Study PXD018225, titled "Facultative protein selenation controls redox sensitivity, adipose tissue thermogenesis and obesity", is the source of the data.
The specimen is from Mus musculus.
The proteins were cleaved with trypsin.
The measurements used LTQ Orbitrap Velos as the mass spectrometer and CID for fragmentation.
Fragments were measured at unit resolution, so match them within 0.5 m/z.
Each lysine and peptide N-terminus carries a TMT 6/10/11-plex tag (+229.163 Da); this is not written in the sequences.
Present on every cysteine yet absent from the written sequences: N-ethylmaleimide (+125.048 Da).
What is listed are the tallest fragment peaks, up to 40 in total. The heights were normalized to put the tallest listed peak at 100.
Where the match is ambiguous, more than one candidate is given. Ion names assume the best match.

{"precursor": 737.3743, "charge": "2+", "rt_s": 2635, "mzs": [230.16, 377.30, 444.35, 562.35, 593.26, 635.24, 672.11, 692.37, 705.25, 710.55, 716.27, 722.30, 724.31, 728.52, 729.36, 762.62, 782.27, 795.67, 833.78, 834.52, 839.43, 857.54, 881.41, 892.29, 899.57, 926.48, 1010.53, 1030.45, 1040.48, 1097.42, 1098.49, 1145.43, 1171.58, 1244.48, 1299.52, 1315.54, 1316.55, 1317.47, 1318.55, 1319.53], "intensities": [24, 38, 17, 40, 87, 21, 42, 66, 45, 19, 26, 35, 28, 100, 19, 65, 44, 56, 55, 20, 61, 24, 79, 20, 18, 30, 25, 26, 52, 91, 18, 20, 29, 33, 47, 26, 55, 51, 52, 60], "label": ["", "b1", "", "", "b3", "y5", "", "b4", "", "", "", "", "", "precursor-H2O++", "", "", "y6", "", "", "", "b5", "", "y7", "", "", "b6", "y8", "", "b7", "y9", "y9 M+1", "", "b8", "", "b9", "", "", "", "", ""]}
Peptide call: FSEVFSNMQR
Confidence in the match: almost certain, 99%
PTMs: only the fixed ones; Elemental formula: C62[13C]4H101N16[15N]O19S